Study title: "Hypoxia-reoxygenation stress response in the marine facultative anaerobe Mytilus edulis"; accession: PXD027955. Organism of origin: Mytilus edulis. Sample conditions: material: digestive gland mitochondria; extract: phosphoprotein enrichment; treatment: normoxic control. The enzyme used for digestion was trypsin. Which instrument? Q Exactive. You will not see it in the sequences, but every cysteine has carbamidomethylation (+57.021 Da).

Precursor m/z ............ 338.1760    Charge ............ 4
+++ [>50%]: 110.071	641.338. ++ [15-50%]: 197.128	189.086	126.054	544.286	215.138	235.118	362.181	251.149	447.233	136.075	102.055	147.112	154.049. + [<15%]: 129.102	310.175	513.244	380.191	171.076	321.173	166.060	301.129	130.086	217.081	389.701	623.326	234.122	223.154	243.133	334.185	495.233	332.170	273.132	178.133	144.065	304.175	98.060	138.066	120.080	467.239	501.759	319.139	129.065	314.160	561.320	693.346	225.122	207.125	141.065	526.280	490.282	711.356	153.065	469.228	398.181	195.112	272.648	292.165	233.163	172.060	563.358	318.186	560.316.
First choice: SELELHPPHYK (prob. 99%)
Elemental formula: C62H92N16O18
Calculated mass: 1348.6776 Da
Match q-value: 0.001
Species: Mytilus edulis
Specificity: one end was not made by the enzyme
Fragment annotation:
102.055 → Imm-E
110.071 → Imm-H
129.102 → y1-H2O
130.086 → y1-NH3
136.075 → Imm-Y
147.112 → y1
189.086 → a2
195.112 → internal PP
207.125 → internal HP-CO
215.138 → internal EL-CO
217.081 → b2
223.154 → internal LH-CO
225.122 → internal EL-H2O
235.118 → internal HP
243.133 → internal EL
251.149 → internal LH
272.648 → y4++
273.132 → internal HY-CO
292.165 → y2-H2O
301.129 → internal HY
310.175 → y2
321.173 → y5++
332.170 → internal HPP
362.181 → internal ELH-H2O
380.191 → internal ELH
389.701 → y6++
398.181 → internal PHY
447.233 → y3
469.228 → internal HPPH
495.233 → internal PPHY
501.759 → y8-H2O++
544.286 → y4
641.338 → y5